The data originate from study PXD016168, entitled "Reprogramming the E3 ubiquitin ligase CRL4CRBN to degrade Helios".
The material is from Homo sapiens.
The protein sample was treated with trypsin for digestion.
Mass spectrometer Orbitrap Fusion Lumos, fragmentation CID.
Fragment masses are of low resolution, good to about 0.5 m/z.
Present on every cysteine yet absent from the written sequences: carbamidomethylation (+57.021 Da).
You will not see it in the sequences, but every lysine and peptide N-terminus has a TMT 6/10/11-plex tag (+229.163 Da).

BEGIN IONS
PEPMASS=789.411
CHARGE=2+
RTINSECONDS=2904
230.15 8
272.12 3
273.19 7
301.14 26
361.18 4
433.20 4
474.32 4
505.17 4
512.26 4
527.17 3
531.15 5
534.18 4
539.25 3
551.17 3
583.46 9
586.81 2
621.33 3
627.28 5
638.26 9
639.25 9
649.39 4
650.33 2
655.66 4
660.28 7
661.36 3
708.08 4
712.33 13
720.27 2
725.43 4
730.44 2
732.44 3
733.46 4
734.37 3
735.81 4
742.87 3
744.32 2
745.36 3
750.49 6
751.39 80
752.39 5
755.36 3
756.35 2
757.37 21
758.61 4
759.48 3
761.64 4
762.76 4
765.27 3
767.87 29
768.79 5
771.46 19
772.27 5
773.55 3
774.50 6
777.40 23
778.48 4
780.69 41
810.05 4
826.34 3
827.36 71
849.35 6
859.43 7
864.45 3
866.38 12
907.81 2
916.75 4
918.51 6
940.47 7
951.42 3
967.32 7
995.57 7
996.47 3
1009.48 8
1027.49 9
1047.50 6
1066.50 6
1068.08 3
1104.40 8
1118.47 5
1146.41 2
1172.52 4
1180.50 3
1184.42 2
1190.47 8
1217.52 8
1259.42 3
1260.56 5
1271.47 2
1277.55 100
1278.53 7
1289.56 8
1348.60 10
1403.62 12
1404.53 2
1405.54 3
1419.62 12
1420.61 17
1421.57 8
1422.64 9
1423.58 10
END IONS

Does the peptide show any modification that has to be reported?
No, none to report.

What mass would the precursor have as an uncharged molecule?
1576.807 Da, the result of (m/z minus 1.00728) times 2.

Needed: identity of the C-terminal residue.
R = arginine.

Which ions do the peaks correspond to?
272.12 = y2-NH3+ | 273.19 = a1+ | 301.14 = b1+ | 512.26 = b3+ | 551.17 = y4+ | 583.46 = b4+ | 621.33 = y5-NH3+ | 638.26 = y5+ | 712.33 = b5+ | 751.39 = y6+ | 752.39 = y6+ isotope | 780.69 = p-H2O++ | 827.36 = b6+ | 849.35 = y7-NH3+ | 866.38 = y7+ | 940.47 = b7+ | 1009.48 = b8-H2O+ | 1027.49 = b8+ | 1066.50 = y9+ | 1172.52 = b9-H2O+ | 1180.50 = y10+ | 1190.47 = b9+ | 1260.56 = y11-NH3+ | 1277.55 = y11+ | 1278.53 = y11+ isotope | 1289.56 = b10+ | 1403.62 = b11+ | 1404.53 = b11+ isotope

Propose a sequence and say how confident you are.
APNAEDLSYVNR
Posterior probability: 99%
Alternatives: -

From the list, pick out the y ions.
y4, y5, y6, y7, y9, y10 and y11.

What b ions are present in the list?
b1, b3, b4, b5, b6, b7, b8, b9, b10 and b11.

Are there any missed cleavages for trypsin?
No.